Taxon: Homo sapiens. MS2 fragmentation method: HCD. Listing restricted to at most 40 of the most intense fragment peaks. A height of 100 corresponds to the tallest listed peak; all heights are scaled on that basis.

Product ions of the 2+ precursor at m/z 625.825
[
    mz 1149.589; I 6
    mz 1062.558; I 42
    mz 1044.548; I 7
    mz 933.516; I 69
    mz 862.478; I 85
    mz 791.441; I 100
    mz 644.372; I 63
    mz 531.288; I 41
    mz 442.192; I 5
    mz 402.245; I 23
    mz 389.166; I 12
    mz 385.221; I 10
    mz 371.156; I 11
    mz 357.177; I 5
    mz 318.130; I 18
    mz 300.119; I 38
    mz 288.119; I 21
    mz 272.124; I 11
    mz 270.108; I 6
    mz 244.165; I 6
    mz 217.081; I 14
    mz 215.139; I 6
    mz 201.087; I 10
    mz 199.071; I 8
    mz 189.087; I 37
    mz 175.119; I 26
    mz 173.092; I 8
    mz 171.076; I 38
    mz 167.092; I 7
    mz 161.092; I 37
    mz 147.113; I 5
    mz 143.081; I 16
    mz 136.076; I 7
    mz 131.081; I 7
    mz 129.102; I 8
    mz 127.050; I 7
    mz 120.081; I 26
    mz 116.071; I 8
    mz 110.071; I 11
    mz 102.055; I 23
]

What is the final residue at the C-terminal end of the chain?
That is arginine (R).

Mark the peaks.
175.119 -> y1 +R, 402.245 -> y3 +NL, 531.288 -> y4 +E, 644.372 -> y5 +I, 791.441 -> y6 +F, 862.478 -> y7 +A, 933.516 -> y8 +A, 1062.558 -> y9 +E, 1149.589 -> y10 +S, 189.087 -> b2 +TS, 318.130 -> b3 +E, 389.166 -> b4 +A, 385.221 -> y3-NH3, 1044.548 -> y9-H2O, 171.076 -> b2-H2O, 300.119 -> b3-H2O, 371.156 -> b4-H2O, 442.192 -> b5-H2O, 161.092 -> a2, 143.081 -> int AA, 173.092 -> int EA-CO, 199.071 -> int SE-H2O, 201.087 -> int EA, 217.081 -> int SE, 270.108 -> int SEA-H2O, 272.124 -> int EAA, 288.119 -> int SEA, 357.177 -> int IEN, 102.055 -> imm E, 120.081 -> imm F

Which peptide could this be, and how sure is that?
TSEAAFIENLR
Probability correct: 0.99
Close rivals: none in contention

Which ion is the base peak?
The peak at m/z 791.441 is y6: the last 6 residues (FIENLR), charge 1+.

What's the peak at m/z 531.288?
m/z 531.288 is due to y4, that is, the last 4 residues (ENLR), charge 1+.